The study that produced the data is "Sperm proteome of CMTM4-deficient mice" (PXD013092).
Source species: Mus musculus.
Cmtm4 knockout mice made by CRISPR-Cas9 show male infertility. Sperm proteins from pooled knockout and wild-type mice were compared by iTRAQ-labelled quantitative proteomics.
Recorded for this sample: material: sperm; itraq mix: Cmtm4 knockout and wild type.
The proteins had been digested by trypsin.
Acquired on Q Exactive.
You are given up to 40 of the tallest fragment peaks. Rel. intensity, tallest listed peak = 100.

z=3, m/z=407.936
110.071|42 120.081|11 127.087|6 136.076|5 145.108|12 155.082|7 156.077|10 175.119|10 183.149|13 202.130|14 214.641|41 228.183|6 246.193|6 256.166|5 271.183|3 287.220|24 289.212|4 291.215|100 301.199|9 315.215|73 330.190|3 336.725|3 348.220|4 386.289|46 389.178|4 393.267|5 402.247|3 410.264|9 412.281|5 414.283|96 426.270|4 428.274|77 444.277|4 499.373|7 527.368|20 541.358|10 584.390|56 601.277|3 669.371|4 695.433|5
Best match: [iTRAQ4plex]-GLVLGPIHK[iTRAQ4plex]
Match confidence: very high
Other contenders: none
Modifications: an iTRAQ 4-plex tag on the N-terminus and an iTRAQ 4-plex tag on K9
Formula: C52[13C]6H100N14[15N]2O12
Calculated monoisotopic mass: 1220.7849 Da
Intensity explained: 85%
Backbone bonds with an ion: 8 of 8
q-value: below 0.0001
Source protein: Amino acid transporter heavy chain SLC3A2 (Slc3a2, P10852)
Position in protein: 151-159
Organism: Mus musculus
Residues the ladder does not order: none
What each peak is:
| m/z | ion |
|---|---|
| 110.071 | imm(H) |
| 127.087 | int. GP-CO |
| 145.108 | cleaved tag |
| 155.082 | int. GP |
| 202.130 | b1 |
| 214.641 | y2++ |
| 271.183 | y3++ |
| 287.220 | a2 |
| 291.215 | y1 |
| 315.215 | b2 |
| 348.220 | y5++ |
| 386.289 | a3 |
| 410.264 | y2-H2O |
| 414.283 | b3 |
| 428.274 | y2 |
| 499.373 | a4 |
| 527.368 | b4 |
| 541.358 | y3 |
| 584.390 | b5 |
| 695.433 | y5 |